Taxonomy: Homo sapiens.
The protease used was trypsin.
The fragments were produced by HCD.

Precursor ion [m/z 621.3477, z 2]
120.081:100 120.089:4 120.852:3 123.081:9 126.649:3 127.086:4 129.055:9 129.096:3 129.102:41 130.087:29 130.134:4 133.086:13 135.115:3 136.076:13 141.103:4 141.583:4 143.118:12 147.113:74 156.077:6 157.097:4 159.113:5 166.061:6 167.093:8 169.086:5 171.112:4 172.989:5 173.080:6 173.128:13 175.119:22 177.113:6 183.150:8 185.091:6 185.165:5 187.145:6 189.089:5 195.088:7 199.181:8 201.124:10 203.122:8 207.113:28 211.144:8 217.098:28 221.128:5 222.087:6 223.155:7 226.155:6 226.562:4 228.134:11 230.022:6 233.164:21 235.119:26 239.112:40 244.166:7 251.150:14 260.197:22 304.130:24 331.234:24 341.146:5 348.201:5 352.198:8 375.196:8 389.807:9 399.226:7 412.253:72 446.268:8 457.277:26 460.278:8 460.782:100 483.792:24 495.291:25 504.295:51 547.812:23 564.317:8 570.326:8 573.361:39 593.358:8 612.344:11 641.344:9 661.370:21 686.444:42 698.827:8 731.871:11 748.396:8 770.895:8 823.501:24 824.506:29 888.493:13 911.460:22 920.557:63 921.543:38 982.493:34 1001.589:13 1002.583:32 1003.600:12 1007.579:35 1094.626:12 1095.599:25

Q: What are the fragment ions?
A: 147.113 y1, 260.197 y2, 331.234 y3, 460.278 y4, 573.361 y5, 686.444 y6, 823.501 y7, 412.253 y7++, 920.557 y8, 460.782 y8++, 1007.579 y9, 504.295 y9++, 1094.626 y10, 547.812 y10++, 911.460 b8, 982.493 b9, 1095.599 b10, 129.102 y1-H2O, 130.087 y1-NH3, 495.291 y9-H2O++, 217.098 b2-H2O, 304.130 b3-H2O, 207.113 a2, 612.344 precursor-H2O++, 157.097 internal-SP-CO, 185.091 internal-SP, 223.155 internal-HL-CO, 235.119 internal-PH, 251.150 internal-HL, 348.201 internal-PHL, 661.370 internal-PHLLEA, 120.081 imm. F

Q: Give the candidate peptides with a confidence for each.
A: FSSPHLLEALK
Match probability: 99%